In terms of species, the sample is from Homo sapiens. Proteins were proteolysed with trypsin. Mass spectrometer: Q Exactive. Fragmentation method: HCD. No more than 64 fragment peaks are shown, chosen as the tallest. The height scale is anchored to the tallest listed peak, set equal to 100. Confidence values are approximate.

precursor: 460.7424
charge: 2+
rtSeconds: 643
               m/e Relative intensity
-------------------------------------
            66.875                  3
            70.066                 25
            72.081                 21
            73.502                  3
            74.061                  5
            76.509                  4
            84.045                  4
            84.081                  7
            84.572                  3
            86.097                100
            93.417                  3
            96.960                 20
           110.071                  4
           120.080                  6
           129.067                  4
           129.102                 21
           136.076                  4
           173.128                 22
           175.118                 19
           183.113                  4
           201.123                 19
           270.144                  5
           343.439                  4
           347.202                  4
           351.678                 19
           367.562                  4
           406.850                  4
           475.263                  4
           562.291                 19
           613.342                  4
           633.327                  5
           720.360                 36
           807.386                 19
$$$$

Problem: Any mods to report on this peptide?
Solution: No, none to report.

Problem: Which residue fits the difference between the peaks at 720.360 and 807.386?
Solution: The difference is 87.026, which corresponds to serine (S), residue mass 87.032.

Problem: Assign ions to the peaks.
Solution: y1 (175.118), y3 (347.202), y4 (475.263), y5 (562.291), y6 (633.327), y7 (720.360), y8 (807.386), b2 (201.123), y7-H2O++ (351.678), b2-H2O (183.113), b3-H2O (270.144), a2 (173.128), immonium T (74.061), immonium Q-NH3 (84.045), immonium L/I (86.097)

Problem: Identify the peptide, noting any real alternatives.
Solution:
1) LSSASQATR (secure, 99%)

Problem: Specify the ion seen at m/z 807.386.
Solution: m/z 807.386 corresponds to y8, i.e. the last 8 residues (SSASQATR), charge 1+.

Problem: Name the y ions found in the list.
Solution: y1, y3, y4, y5, y6, y7 and y8.

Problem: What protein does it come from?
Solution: Plakophilin-3 (PKP3, Q9Y446), residues 485 to 493.

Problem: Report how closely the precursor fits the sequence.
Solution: With a calculated m/z of 460.7434, the error comes to -2.2 ppm.